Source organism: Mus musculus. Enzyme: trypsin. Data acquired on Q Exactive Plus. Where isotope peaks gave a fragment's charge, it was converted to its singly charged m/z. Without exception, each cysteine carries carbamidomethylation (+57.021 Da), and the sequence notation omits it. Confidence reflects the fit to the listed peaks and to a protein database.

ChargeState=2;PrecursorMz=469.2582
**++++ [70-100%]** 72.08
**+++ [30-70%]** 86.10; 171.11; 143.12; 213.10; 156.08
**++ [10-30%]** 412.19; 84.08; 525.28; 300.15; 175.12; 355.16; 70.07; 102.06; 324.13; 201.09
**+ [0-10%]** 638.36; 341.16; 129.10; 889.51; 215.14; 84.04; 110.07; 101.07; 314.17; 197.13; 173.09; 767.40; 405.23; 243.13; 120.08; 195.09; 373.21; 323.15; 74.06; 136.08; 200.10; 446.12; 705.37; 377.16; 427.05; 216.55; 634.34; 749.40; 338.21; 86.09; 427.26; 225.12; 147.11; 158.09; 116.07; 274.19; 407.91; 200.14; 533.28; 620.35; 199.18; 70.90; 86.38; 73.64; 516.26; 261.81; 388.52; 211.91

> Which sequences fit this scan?
VAELLAQGH (99%)

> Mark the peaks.
72.08 is immonium V; 84.04 is immonium E-H2O; 86.10 is immonium L/I; 101.07 is immonium Q; 102.06 is immonium E; 110.07 is immonium H; 143.12 is a2; 156.08 is y1; 171.11 is b2; 173.09 is AE-CO internal; 195.09 is y2-H2O; 200.10 is AQ internal; 201.09 is AE internal; 213.10 is y2; 215.14 is EL-CO internal; 225.12 is EL-H2O internal; 243.13 is EL internal; 300.15 is b3; 314.17 is AEL internal; 323.15 is y3-H2O; 324.13 is y3-NH3; 341.16 is y3; 412.19 is y4; 427.26 is AELL internal; 525.28 is y5; 638.36 is y6; 749.40 is y7-H2O

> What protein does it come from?
F-box/WD repeat-containing protein 5 (Fbxw5, Q9QXW2), residues 330 to 338.

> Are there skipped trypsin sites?
Missed cleavages: none.

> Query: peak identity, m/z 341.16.
The ion observed at m/z 341.16 is y3. It represents the last 3 residues (QGH), charge 1+.